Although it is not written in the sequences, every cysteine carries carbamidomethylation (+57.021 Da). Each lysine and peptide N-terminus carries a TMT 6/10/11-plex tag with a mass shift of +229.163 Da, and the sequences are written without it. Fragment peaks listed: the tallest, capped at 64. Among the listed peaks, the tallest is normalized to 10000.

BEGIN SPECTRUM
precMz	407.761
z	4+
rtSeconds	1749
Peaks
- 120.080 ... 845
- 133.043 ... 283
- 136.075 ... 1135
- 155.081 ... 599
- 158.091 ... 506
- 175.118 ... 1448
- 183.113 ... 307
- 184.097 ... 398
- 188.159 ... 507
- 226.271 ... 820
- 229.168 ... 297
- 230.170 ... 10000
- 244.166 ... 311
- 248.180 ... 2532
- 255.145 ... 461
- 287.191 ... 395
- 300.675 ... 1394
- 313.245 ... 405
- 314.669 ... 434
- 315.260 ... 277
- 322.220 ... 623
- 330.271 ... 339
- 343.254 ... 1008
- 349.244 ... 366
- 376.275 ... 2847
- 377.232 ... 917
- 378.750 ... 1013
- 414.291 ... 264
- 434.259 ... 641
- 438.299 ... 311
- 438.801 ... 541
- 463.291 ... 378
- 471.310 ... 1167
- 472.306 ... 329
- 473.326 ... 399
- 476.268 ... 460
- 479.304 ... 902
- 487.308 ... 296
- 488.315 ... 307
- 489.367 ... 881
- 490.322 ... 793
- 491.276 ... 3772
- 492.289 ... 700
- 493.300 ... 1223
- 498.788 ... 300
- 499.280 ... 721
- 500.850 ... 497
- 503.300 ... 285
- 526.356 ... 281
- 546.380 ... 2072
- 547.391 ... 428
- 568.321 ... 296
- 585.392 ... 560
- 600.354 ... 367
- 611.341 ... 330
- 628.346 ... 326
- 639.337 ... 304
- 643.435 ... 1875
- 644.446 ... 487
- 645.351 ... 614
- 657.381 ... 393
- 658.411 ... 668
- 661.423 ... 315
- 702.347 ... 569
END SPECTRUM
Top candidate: GFGHKPGLK
Match confidence: 0.99
Elemental formula: C68[13C]12H129N16[15N]3O16
Calculated monoisotopic mass: 1627.0178 Da
Share of listed intensity explained: 48%
Backbone bonds with an ion: 8 of 8
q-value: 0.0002
Protein match: Zinc finger protein 746 (ZNF746, Q6NUN9)
Residues: 433-441
Residues the ladder does not order: none
Explained peaks:
- 230.170: intact tag
- 491.276: b3
- 376.275: y1
- 546.380: y3
- 643.435: y4
- 493.300: b5(2+)
- 489.367: y2
- 120.080: F immonium
- 434.259: b2
- 322.220: y4(2+)
- 500.850: y5(2+)
- 314.669: b4(2+)
- 287.191: b1
- 463.291: a3
- 628.346: b4

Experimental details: Source species: Homo sapiens. Recorded for this sample: strain: SaOS-2; material: osteosarcoma cells; tmt mix: MST4 overexpression and empty vector control, three replicates each. Cleaved with trypsin. Spectra from Orbitrap Fusion, fragmentation method HCD.